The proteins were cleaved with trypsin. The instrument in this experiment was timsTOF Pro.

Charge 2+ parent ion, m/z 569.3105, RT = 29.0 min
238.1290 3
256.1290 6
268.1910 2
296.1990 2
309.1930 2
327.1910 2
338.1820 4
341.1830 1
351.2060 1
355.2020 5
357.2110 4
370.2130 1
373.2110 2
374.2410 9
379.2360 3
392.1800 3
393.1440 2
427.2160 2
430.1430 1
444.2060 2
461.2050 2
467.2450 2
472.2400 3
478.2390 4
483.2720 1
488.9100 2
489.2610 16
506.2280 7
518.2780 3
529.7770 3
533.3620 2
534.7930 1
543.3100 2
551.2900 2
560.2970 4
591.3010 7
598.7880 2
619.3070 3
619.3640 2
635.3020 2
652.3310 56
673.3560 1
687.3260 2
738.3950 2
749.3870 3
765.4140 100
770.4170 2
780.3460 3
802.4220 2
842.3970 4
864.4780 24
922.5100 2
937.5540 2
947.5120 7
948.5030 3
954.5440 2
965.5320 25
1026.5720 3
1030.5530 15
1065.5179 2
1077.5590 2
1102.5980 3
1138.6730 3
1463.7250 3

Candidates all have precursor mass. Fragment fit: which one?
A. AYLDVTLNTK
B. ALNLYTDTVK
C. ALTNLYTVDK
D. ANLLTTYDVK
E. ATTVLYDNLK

Choice E, ATTVLYDNLK. Tally of matched b and y ions: 0 for A, 0 for B, 1 for C, 0 for D and 8 for E.

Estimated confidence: secure, 99%
Fragment annotation: 374.2410 y3, 489.2610 y4, 652.3310 y5, 765.4140 y6, 864.4780 y7, 965.5320 y8, 483.2720 y8 2+, 373.2110 b4, 357.2110 y3-NH3, 472.2400 y4-NH3, 635.3020 y5-NH3, 947.5120 y8-H2O, 948.5030 y8-NH3, 256.1290 b3-H2O, 355.2020 b4-H2O, 560.2970 parent-H2O 2+, 392.1800 int LYD, 393.1440 int YDN, 506.2280 int LYDN